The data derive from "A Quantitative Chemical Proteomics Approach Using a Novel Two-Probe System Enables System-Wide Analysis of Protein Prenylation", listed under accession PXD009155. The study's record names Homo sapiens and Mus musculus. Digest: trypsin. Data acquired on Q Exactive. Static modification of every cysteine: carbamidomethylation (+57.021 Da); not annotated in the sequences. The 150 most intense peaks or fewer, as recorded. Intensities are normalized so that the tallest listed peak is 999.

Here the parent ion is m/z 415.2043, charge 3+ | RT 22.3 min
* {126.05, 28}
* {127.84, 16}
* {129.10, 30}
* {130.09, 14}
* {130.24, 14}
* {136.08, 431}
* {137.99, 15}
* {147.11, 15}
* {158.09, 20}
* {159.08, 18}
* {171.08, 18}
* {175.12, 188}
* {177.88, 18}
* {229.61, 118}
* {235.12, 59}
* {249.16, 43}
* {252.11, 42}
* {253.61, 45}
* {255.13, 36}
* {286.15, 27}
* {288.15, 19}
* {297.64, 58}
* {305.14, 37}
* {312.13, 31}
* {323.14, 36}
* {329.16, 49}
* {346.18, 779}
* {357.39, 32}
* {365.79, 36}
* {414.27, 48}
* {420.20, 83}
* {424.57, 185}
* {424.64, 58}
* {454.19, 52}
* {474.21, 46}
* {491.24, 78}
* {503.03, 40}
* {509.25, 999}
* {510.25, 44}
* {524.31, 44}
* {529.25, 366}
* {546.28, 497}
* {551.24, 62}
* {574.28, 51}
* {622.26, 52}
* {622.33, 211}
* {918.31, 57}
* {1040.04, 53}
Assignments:
175.12  y1
346.18  y3
509.25  y4
255.13  y4^2
622.33  y5
420.20  b4
491.24  b5
158.09  y1-NH3
329.16  y3-NH3
288.15  b3-H2O
474.21  b5-NH3
235.12  internal-PH
252.11  internal-HN
323.14  internal-HNA
454.19  internal-HNAM
551.24  internal-PHNAM
136.08  imm Y
510.25  y4 M+1
Putative peptide: APHNAMLYGNR
Chance of being right: 0.99
Competing matches: none close
Chemical formula: C53H82N18O15S; Error: -1.4 ppm; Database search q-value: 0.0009; Precursor neutral mass: 1242.591 Da; Stretches of unproven order: A1-N4, G9-N10